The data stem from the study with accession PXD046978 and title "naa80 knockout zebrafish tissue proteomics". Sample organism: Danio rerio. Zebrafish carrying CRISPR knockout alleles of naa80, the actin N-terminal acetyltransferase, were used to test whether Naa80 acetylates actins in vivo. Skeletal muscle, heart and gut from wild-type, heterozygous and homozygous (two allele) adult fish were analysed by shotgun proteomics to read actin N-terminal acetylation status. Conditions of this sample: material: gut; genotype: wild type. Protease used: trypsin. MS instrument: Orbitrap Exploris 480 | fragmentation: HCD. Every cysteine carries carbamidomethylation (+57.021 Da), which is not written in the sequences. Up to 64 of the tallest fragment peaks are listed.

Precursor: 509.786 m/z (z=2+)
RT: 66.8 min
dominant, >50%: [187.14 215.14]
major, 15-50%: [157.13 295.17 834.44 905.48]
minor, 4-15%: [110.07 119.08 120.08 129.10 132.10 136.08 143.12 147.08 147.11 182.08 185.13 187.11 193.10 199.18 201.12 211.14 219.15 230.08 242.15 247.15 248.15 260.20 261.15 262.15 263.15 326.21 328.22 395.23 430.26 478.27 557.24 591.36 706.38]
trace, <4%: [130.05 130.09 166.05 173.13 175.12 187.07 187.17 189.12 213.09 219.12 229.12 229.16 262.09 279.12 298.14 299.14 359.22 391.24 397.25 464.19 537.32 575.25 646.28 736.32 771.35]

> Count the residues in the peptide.
It contains 10 residues.

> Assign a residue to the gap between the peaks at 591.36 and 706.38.
Gap 115.02: aspartate (D), residue mass 115.03.

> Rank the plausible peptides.
IAGADISMIK
Confidence in the match: confident, 99%
Runners-up: nothing close

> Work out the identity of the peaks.
y1-H2O at 129.10, y1-NH3 at 130.09, y1 at 147.11, a2 at 157.13, b2 at 185.13, b3 at 242.15, y2 at 260.20, y3 at 391.24, y4 at 478.27, y5 at 591.36, y6 at 706.38, y8 at 834.44, y9 at 905.48

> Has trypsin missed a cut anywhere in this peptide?
Zero.

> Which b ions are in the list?
b2 and b3.

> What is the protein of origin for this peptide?
Trifunctional enzyme subunit alpha, mitochondrial (hadhab, A3KMH5), residues 99 to 108.

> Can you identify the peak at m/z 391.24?
At m/z 391.24 the ion is y3, which denotes the last 3 residues (MIK), charge 1+.